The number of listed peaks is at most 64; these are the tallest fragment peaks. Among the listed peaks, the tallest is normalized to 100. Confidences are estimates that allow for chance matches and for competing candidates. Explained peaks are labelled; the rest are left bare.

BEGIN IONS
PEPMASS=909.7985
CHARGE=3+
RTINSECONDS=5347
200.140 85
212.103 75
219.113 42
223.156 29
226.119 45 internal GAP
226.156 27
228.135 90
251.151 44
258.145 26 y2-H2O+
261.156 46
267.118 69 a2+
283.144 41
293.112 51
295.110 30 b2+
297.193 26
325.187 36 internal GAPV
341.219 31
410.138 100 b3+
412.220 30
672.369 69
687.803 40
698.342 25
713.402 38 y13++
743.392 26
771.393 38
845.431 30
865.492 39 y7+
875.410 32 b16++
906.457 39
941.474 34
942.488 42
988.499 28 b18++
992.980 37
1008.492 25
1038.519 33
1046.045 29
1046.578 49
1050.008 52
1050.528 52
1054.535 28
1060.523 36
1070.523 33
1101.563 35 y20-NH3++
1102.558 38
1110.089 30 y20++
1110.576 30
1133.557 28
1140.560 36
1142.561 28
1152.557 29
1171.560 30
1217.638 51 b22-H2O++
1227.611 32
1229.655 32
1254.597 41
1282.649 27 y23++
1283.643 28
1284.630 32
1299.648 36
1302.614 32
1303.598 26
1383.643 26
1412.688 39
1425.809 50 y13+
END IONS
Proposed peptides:
* YMDVQFDFKGAPVGGHILSYLLEK [strong, 90%]
Mods: none; Intensity explained: 25%; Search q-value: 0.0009; Species: Mus musculus; Observed mass: 2726.374 Da

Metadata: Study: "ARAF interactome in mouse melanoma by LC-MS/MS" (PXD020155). organism=Mus musculus. The study asks which proteins bind ARAF in NRAS-mutated mouse melanoma cells. Endogenous ARAF was immunoprecipitated from ARAF-only cells (BRAF and CRAF double knockout, 5 replicates) and from control cells with shRNA knockdown of ARAF (4 replicates). The immune complexes were compared by label-free quantitative LC-MS/MS. Enzymatic digestion was performed using trypsin. Mass spectrometer: Q Exactive HF-X. Fragmentation method: HCD.